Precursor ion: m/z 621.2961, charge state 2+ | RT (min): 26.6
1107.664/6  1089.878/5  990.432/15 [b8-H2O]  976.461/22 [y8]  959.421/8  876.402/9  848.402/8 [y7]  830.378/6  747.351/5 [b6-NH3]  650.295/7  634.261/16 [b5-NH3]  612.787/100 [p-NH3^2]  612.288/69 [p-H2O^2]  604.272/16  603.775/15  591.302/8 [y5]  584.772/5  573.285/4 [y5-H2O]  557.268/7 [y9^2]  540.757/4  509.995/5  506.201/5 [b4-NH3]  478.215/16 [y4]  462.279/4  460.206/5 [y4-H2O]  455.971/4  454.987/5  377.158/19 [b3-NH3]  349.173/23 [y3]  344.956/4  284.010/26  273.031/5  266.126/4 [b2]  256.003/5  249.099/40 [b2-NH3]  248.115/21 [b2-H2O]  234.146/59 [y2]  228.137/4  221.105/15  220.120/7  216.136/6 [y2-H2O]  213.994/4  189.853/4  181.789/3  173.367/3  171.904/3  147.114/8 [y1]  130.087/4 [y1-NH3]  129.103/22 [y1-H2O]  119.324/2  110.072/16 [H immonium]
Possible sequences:
1. QHQEQLEDSK - 99%
PTMs: none
Elemental formula: C50H80N16O21
Calculated mass: 1240.5684 Da
Bond coverage: 8 of 9
Protein: Protein PIMREG (PIMREG, Q9BSJ6)
Residues: 18-27
Neutral mass: 1240.578 Da
Residues whose order the peaks leave open: E4-Q5

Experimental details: Sample source (organism): Homo sapiens. The method of fragmentation was HCD.